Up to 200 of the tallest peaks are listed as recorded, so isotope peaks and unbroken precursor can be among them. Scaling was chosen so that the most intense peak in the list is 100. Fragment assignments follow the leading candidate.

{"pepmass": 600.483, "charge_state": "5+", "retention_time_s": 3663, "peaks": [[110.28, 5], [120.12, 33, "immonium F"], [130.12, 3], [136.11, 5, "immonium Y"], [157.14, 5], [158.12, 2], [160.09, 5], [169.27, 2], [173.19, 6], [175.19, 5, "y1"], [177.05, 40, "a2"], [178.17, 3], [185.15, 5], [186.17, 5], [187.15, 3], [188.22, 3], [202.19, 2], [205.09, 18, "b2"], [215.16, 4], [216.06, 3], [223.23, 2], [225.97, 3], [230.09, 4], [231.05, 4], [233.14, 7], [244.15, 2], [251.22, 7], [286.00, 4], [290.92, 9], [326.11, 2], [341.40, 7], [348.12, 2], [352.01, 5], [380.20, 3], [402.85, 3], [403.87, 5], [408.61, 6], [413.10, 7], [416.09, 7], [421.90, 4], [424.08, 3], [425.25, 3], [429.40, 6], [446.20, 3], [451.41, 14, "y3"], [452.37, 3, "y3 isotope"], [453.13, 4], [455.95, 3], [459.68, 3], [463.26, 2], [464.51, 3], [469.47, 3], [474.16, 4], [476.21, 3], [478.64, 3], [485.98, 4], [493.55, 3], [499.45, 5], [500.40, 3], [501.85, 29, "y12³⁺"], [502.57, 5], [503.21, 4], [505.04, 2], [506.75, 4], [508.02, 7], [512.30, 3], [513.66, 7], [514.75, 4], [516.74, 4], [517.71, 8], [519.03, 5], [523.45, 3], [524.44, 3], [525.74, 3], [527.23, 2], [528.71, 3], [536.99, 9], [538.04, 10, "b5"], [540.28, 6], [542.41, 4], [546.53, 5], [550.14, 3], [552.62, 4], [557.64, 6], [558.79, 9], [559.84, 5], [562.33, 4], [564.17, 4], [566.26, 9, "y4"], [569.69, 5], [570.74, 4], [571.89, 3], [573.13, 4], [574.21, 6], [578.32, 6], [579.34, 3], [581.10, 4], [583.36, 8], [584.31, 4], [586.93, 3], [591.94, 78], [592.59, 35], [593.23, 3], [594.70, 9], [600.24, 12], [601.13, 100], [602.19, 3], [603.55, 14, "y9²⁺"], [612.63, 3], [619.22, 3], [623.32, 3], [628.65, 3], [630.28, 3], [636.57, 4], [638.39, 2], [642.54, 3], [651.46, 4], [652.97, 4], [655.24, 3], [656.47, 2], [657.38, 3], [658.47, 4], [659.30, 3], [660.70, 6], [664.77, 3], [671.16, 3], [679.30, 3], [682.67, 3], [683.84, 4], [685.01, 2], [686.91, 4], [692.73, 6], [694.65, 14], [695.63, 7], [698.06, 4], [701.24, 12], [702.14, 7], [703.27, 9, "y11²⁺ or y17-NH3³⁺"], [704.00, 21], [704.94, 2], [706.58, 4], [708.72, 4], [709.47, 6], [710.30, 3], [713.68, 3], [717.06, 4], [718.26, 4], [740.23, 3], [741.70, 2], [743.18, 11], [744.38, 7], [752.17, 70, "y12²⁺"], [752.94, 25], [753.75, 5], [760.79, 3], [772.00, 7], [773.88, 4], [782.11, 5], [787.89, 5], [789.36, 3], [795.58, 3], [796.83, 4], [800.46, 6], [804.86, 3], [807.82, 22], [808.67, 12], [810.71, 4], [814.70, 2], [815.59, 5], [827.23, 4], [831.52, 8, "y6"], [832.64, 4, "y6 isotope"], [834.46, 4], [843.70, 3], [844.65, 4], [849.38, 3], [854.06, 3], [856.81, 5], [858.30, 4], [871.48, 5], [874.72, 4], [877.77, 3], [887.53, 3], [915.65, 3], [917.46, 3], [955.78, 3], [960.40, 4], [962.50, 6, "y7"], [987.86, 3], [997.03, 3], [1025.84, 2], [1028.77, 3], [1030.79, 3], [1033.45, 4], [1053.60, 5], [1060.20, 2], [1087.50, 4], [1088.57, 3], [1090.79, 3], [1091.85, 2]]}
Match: GFMTTIHSYTNDQPSLDQMHKDLYR 99%
Modifications: none
Molecular formula: C130H196N36O42S2
Bonds covered: 9 of 24
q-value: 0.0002
Precursor neutral mass: 2997.379 Da

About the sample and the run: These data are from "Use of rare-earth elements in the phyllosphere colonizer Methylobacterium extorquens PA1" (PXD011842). The sample is from Methylorubrum extorquens PA1. The sample: strain: PA1; material: bacterial cells; setting: in planta (Arabidopsis thaliana phyllosphere). The proteins had been digested by trypsin. The peptide ions were fragmented by HCD; the mass spectrometer was Orbitrap Fusion. Expect fragment mass errors of up to 0.5 m/z.